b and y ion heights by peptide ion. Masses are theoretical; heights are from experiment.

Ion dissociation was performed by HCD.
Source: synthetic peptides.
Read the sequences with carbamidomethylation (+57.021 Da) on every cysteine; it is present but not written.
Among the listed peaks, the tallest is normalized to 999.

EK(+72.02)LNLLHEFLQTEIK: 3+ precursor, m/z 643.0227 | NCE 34
{147.1128, 696} y1, {260.1969, 760} y2, {330.1660, 445} b2, {389.2395, 128} y3
{443.2500, 117} b3, {490.2871, 297} y4, {572.8035, 932} y9++, {618.3457, 242} y5
{629.3455, 326} y10++, {670.3770, 91} b5, {685.8876, 173} y11++, {731.4298, 355} y6
{742.9090, 494} y12++, {799.4510, 999} y13++, {878.4982, 677} y7, {1007.5408, 944} y8
{1144.5997, 968} y9, {1257.6837, 266} y10

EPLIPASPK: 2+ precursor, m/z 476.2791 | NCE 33
{147.1128, 73} y1, {227.1026, 11} b2, {244.1656, 299} y2, {250.1474, 41} y5++
{306.6894, 4} y6++, {331.1976, 179} y3, {340.1867, 14} b3, {402.2347, 35} y4
{411.7578, 13} y8++, {453.2708, 6} b4, {499.2875, 999} y5, {612.3715, 77} y6
{725.4556, 64} y7

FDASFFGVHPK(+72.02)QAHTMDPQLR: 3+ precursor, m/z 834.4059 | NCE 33
{175.1190, 157} y1, {263.1026, 378} b2, {288.2030, 27} y2, {334.1397, 95} b3
{421.1718, 40} b4, {499.2478, 32} y8++, {513.3143, 999} y4, {628.3413, 32} y5
{698.8537, 58} y11++, {747.3801, 294} y12++, {759.3818, 34} y6, {815.9095, 74} y13++
{860.4294, 146} y7, {893.9545, 141} y15++, {967.4887, 133} y16++, {997.4884, 91} y8
{1008.4574, 25} b9, {1041.0229, 84} y17++, {1068.5255, 71} y9, {1084.5389, 94} y18++
{1120.0575, 62} y19++, {1196.5841, 41} y10, {1493.7529, 299} y12

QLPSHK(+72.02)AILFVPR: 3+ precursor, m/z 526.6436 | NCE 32
{175.1190, 617} y1, {242.1499, 69} b2, {272.1717, 471} y2, {316.2000, 16} y5++
{371.2401, 307} y3, {372.7420, 16} y6++, {382.2085, 11} b6++, {417.7271, 134} b7++
{426.2347, 19} b4, {474.2691, 29} b8++, {508.3186, 11} y8++, {518.3085, 978} y4
{576.8480, 171} y9++, {604.3453, 111} b10++, {620.3641, 67} y10++, {631.3926, 999} y5
{668.8904, 252} y11++, {725.4324, 90} y12++, {744.4767, 330} y6, {763.4097, 65} b6
{815.5138, 181} y7, {834.4468, 146} b7, {1015.6299, 306} y8

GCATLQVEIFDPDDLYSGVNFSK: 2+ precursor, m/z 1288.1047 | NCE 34
{218.0594, 336} b2, {234.1448, 258} y2, {289.0965, 264} b3, {381.2133, 219} y3
{390.1442, 335} b4, {495.2562, 496} y4, {503.2282, 161} b5, {594.3246, 127} y5
{631.2868, 160} b6, {651.3461, 206} y6, {738.3781, 624} y7, {901.4414, 434} y8
{1014.5255, 223} y9, {1129.5524, 286} y10, {1341.6321, 999} y12, {1456.6591, 192} y13
{1603.7275, 212} y14